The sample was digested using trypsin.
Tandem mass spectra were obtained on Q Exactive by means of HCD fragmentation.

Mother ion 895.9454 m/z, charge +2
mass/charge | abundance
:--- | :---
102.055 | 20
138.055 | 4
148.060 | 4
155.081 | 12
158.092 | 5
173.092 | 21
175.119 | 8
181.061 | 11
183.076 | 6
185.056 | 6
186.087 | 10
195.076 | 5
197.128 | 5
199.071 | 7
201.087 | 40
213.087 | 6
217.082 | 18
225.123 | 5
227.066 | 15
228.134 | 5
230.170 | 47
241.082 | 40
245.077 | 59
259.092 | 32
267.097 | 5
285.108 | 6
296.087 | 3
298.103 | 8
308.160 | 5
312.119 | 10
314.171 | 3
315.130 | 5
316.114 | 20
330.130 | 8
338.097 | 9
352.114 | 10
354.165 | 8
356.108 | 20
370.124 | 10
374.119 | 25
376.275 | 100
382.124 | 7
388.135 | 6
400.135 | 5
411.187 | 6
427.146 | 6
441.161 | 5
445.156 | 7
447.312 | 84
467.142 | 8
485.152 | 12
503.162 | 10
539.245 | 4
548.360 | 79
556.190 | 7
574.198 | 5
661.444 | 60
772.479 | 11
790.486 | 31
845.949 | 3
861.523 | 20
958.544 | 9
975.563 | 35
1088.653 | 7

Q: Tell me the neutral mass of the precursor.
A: The expression (m/z − 1.00728) × 2 evaluates to 1789.876 Da.

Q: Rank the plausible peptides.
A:
1. AEDEEEINAELTAK(+229.16) [high]

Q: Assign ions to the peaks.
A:
y1 +K(+229.16)	376.275
y2 +A	447.312
y3 +T	548.360
y4 +L	661.444
y5 +E	790.486
y6 +A	861.523
y7 +N	975.563
y8 +I	1088.653
b2 +AE	201.087
b3 +D	316.114
b4 +E	445.156
b5 +E	574.198
y5-H2O	772.479
y7-NH3	958.544
b2-H2O	183.076
b3-H2O	298.103
b4-H2O	427.146
b5-H2O	556.190
a2	173.092
NA-CO internal	158.092
NA internal	186.087
ED-CO internal	217.082
ED-H2O internal	227.066
IN internal	228.134
EE-H2O internal	241.082
ED internal	245.077
EE internal	259.092
AEL internal	314.171
NAE internal	315.130
EDE-H2O internal	356.108
EEE-H2O internal	370.124
EDE internal	374.119
EEE internal	388.135
EDEE internal	503.162
E immonium	102.055
cleaved tag	230.170

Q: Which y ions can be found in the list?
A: y1, y2, y3, y4, y5, y6, y7 and y8.